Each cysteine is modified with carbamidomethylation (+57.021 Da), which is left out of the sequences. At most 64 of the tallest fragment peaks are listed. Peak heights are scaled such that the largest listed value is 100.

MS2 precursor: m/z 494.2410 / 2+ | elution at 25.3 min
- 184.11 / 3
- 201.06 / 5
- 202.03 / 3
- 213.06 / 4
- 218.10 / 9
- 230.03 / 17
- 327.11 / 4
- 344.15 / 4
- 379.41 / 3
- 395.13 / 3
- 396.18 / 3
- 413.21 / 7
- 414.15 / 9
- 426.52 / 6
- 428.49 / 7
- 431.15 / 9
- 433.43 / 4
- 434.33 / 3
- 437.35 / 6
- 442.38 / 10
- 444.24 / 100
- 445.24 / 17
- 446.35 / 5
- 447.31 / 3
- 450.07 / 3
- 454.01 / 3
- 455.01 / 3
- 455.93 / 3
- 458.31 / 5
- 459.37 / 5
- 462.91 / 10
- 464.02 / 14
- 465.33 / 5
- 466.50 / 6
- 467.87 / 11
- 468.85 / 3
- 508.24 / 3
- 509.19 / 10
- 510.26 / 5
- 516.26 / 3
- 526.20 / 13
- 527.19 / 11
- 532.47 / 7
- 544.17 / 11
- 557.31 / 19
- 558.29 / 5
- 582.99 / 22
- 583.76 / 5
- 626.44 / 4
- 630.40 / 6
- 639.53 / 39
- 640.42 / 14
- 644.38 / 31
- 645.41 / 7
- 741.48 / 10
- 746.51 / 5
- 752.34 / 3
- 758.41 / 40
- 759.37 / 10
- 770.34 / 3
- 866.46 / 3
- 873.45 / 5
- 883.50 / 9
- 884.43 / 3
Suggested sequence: NDNSLPEAK, probability 99%
Modifications: none
Formula: C40H66N12O17
Calculated monoisotopic mass: 986.4669 Da
Bond coverage: 6 of 8
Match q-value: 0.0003
Source protein: P60-like lipoprotein (mhp364, Q600U0)
Location: 370-378
Residues whose order the peaks leave open: P6-E7, A8-K9
Peak annotations:
mz,ion
218.10,y2
444.24,y4
557.31,y5
644.38,y6
758.41,y7
873.45,y8
230.03,b2
344.15,b3
431.15,b4
544.17,b5
770.34,b7
213.06,b2-NH3
327.11,b3-NH3
413.21,b4-H2O
414.15,b4-NH3
526.20,b5-H2O
752.34,b7-H2O
516.26,a5
445.24,y4 isotope
558.29,y5 isotope
645.41,y6 isotope
759.37,y7 isotope

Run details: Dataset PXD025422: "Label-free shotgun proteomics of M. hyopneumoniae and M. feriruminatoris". Species listed for the study: Mesomycoplasma hyopneumoniae 232 and Mycoplasma feriruminatoris. Washed cell pellets lysed in urea or SDS (FASP) buffer, reduced, alkylated, digested with Lys-C then trypsin, C18 desalted; nanoLC C18 120 min gradient on LTQ-Orbitrap Velos Pro, positive DDA top-20 CID. Sample details: strain: 232; material: cells; medium: Hayflick medium without glucose with 0.5% sodium pyruvate; time: 48 h growth. Proteins were proteolysed with trypsin. Instrument used: LTQ Orbitrap Velos. Fragmentation used: CID. Fragments were measured at unit resolution, so match them within 0.5 m/z.